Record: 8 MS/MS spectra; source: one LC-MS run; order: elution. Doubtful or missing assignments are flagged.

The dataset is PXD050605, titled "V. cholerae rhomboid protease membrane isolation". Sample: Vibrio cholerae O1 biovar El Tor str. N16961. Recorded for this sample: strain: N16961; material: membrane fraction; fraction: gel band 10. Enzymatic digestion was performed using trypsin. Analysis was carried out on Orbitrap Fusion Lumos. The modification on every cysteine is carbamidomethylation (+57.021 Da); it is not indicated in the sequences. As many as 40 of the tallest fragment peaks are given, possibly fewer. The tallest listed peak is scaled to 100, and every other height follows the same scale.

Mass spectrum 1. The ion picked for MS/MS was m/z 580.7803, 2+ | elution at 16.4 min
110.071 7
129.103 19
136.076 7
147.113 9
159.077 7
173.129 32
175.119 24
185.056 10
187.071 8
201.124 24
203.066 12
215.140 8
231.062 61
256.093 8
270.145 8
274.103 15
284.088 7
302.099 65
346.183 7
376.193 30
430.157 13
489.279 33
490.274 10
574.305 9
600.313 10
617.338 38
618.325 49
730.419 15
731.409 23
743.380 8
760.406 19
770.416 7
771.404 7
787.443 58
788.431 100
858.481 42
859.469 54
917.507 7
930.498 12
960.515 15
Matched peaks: 175.119 is y1 +R, 376.193 is y3 +SN, 489.279 is y4 +I, 618.325 is y5 +Q[+0.9840], 731.409 is y6 +L, 788.431 is y7 +G, 859.469 is y8 +A, 930.498 is y9 +A, 231.062 is b2 +DD, 302.099 is b3 +A, 430.157 is b5 +AG, 600.313 is y5-H2O, 770.416 is y7-H2O, 771.404 is y7-NH3, 284.088 is b3-H2O, 203.066 is a2, 274.103 is a3, 159.077 is internal DA-CO, 173.129 is internal IS-CO, 187.071 is internal DA, 201.124 is internal IS
Best candidate: DDAAGLQ[+0.9840]ISNR
Chance of being right: 0.95
Precursor error: -0.8 ppm
Share of listed intensity explained: 66%
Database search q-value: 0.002

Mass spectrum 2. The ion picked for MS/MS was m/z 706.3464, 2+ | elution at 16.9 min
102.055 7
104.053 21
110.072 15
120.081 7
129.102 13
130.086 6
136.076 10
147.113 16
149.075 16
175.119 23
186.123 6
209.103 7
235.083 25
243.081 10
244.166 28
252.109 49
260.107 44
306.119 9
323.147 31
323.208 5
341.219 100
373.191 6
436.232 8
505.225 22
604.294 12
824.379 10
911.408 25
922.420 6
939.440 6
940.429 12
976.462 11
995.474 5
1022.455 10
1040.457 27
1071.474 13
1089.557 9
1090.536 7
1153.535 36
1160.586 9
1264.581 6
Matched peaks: 147.113 is y1 +K, 244.166 is y2 +P, 341.219 is y3 +P, 976.462 is y9, 1160.586 is y11 +AL, 252.109 is b2 +NH, 323.147 is b3 +A, 436.232 is b4 +L, 940.429 is b9, 1071.474 is b10 +M, 129.102 is y1-H2O, 130.086 is y1-NH3, 323.208 is y3-H2O, 235.083 is b2-NH3, 306.119 is b3-NH3, 922.420 is b9-H2O, 209.103 is internal HA, 104.053 is imm M, 110.072 is imm H, 120.081 is imm F
Best candidate: NHALN[+0.9840]GFNAMPPK
Chance of being right: 0.75
Could also be: NHALNGFN[+0.9840]AMPPK (confidence 0.15)
Same sequence; the site is what is uncertain.
Protein match: Cytochrome c5 (VC_0168, Q9KVH8)
Position in protein: 101-113
Protein's organism: Vibrio cholerae

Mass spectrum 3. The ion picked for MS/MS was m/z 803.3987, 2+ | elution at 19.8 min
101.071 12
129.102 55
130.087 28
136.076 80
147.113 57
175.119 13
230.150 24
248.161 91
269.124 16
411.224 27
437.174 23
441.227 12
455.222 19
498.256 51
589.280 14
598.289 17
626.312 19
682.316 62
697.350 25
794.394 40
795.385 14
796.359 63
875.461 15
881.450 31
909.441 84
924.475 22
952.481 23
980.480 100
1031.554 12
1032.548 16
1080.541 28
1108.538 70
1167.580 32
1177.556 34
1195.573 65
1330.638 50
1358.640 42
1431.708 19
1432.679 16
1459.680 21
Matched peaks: 147.113 is y1 +K, 248.161 is y2 +T, 411.224 is y3 +Y, 498.256 is y4 +S, 626.312 is y5 +Q, 697.350 is y6 +A, 924.475 is y8 +NI, 682.316 is b6, 796.359 is b7 +N, 909.441 is b8 +I, 455.222 is b8^2, 980.480 is b9 +A, 1108.538 is b10 +Q, 1195.573 is b11 +S, 598.289 is b11^2, 1358.640 is b12 +Y, 1459.680 is b13 +T, 129.102 is y1-H2O, 130.087 is y1-NH3, 230.150 is y2-H2O, 437.174 is b4-NH3, 1177.556 is b11-H2O, 589.280 is b11-H2O^2, 881.450 is a8, 952.481 is a9, 1080.541 is a10, 1167.580 is a11, 1330.638 is a12, 794.394 is precursor-H2O^2, 101.071 is imm Q, 136.076 is imm Y
Best candidate: AN[-17.0265]ERIDNIAQSYTK
Chance of being right: 0.70

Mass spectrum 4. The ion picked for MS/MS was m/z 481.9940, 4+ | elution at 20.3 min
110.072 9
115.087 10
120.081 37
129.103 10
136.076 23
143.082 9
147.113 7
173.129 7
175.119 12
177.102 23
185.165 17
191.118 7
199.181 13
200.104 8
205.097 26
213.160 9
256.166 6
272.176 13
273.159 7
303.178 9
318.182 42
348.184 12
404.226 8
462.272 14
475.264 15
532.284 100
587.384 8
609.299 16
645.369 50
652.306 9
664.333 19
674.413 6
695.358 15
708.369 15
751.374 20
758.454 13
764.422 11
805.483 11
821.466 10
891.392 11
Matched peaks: no assignments
Best candidate: not identified

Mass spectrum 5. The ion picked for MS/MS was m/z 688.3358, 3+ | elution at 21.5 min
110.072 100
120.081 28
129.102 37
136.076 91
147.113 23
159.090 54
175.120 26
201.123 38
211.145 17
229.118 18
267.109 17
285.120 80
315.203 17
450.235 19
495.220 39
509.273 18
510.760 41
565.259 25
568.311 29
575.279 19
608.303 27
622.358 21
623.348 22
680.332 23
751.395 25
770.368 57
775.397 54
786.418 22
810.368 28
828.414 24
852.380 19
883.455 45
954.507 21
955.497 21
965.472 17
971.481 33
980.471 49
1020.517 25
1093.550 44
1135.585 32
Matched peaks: 147.113 is y1 +K, 509.273 is y5, 622.358 is y6 +L, 751.395 is y7 +E, 971.481 is y9 +GY, 828.414 is b8, 575.279 is b11^2 +YTG, 129.102 is y1-H2O, 136.076 is imm Y
Best candidate: GELAKDVDYTGYELAAGYK
Chance of being right: 0.90
Precursor error: -1.9 ppm
Share of listed intensity explained: 22%
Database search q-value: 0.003
Protein match: Outer membrane protein U (ompU, P0C6Q6)
Position in protein: 254-272
Protein's organism: Vibrio cholerae

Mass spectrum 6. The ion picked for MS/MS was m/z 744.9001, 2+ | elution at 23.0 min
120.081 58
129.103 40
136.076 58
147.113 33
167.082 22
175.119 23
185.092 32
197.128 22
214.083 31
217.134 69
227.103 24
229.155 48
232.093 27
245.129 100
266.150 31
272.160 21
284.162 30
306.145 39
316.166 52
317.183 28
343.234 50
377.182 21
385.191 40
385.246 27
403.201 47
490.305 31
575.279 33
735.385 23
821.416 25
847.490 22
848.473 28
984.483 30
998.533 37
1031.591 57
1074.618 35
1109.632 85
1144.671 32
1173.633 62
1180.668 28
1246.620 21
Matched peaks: 147.113 is y1 +K, 998.533 is y9, 306.145 is b3 +AAY, 377.182 is b4 +A, 129.103 is y1-H2O, 735.385 is precursor-H2O^2, 120.081 is imm F, 136.076 is imm Y
Best candidate: AAYAIGVSFANYLK at M+1
Chance of being right: 0.75
Could also be: PFAPEVLLNM[+15.9949]VSR (confidence 0.10)
Another sequence also explains some of the peaks.

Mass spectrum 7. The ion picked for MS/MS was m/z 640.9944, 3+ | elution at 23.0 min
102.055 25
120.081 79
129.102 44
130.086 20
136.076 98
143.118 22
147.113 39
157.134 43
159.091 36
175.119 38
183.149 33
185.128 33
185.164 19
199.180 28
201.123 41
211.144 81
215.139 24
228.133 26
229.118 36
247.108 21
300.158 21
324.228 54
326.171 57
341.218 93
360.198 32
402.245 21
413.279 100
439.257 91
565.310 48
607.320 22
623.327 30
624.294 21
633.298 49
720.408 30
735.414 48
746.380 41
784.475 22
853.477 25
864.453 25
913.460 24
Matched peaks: 175.119 is y1 +R, 360.198 is y3 +GQ, 633.298 is y6 +SAN[+0.9840], 746.380 is y7 +L, 185.128 is b2 +AL, 913.460 is b8, 157.134 is a2, 136.076 is imm Y
Best candidate: ALMQQMPIYVLSAN[+0.9840]GQR
Chance of being right: 0.80

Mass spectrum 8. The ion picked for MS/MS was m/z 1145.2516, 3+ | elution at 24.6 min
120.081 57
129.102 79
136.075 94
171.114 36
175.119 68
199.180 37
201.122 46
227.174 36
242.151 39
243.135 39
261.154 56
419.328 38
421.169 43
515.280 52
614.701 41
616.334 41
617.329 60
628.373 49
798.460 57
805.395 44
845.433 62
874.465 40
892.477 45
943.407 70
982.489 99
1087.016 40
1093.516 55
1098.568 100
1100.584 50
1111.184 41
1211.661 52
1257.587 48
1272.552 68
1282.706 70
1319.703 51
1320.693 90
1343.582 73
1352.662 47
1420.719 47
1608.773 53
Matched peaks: 261.154 is y2 +NK, 617.329 is y5 +LNE, 845.433 is y7 +DI, 982.489 is y8 +H, 1608.773 is y13, 515.280 is b5, 628.373 is b6 +L, 798.460 is b8 +GL, 1098.568 is b11 +NAD, 1211.661 is b12 +I, 1282.706 is b13 +A, 129.102 is y1-H2O, 1093.516 is y9-NH3, 171.114 is internal LG, 199.180 is internal IL-CO, 201.122 is internal TV, 227.174 is internal IL, 242.151 is internal ALG, 120.081 is imm F, 136.075 is imm Y
Best candidate: KATVDLGLNADIALGN[+0.9840]GTVSTYFQHDILNENK at M+1
Chance of being right: 0.45
Could also be: KATVDLGLNADIALGDGTVSTYFQHDILNENK at M+1 (confidence 0.20); KATVDLGLNADIALGNGTVSTYFQHDILNENK at M+2 (confidence 0.20)